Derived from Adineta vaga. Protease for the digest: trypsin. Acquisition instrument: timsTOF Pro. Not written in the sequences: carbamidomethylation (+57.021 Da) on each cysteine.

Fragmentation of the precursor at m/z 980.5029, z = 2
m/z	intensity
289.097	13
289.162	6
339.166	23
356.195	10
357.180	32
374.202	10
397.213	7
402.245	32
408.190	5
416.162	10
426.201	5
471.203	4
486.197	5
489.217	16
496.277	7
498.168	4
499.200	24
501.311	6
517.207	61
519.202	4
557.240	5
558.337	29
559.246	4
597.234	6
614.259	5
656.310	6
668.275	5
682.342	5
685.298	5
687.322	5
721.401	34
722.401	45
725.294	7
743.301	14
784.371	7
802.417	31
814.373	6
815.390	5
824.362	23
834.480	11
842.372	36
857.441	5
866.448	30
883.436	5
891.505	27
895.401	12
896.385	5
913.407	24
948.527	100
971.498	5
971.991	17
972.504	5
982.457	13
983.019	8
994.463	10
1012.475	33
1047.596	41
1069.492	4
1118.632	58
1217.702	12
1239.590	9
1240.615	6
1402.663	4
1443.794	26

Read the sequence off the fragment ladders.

The neutral mass is 1958.991 Da for the 2+ precursor at m/z 980.5029.

y series, reading in from the C-terminus, initial value water plus a proton (19.018):
y2 289.162: +270.144 = possibly N + R
y3 402.245: +113.083 = L/I
y4 501.311: +99.066 = V
y5 558.337: +57.026 = G
y6 721.401: +163.064 = Y
y7 834.480: +113.079 = L/I
y8 891.505: +57.025 = G
y9 948.527: +57.022 = G
y10 1047.596: +99.069 = V
y11 1118.632: +71.036 = A
y12 1217.702: +99.070 = V
y14 1443.794: +226.092 = possibly E + P
The whole peptide (MH+) lies 516.20 above the last y ion, matching a gap that this step does not resolve

b ladder as read from the N-terminus, with a proton (1.007) as the base:
b 357.180: +356.173 = a gap that this step does not resolve
b 517.207: +160.027 = C(+57.02)
b 614.259: +97.052 = P
b 743.301: +129.042 = E
b 842.372: +99.071 = V
b 913.407: +71.035 = A
b 1012.475: +99.068 = V
b 1069.492: +57.017 = G
b 1239.590: +170.098 = possibly A + V, or G + L/I
b 1402.663: +163.073 = Y

These singly charged ions give only part of the sequence: [gap 356.173]CPEVAVGGLYGVL[gap 270.144]. L stands for leucine or isoleucine, which have the same mass.

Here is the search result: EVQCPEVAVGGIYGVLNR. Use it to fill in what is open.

356.173 = EVQ (calculated 356.170)
270.144 = NR (calculated 270.144)
Its calculated mass is 1958.988 Da, and the precursor gives 1958.991.

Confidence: near certain, 99%
Marked peaks: 289.097 internal QC, 289.162 y2, 339.166 b3-H2O, 357.180 b3, 402.245 y3, 496.277 internal PEVAV, 499.200 b4-H2O, 501.311 y4, 517.207 b4, 558.337 y5, 597.234 b5-NH3, 614.259 b5, 721.401 y6, 722.401 y14 2+, 725.294 b6-H2O, 743.301 b6, 802.417 y15 2+, 814.373 a7, 824.362 b7-H2O, 834.480 y7, 842.372 b7, 857.441 y16-H2O 2+, 866.448 y16 2+, 891.505 y8, 895.401 b8-H2O, 896.385 b8-NH3, 913.407 b8, 948.527 y9, 971.498 precursor-H2O 2+, 971.991 precursor-NH3 2+, 994.463 b9-H2O, 1012.475 b9, 1047.596 y10, 1069.492 b10, 1118.632 y11, 1217.702 y12, 1239.590 b12, 1402.663 b13, 1443.794 y14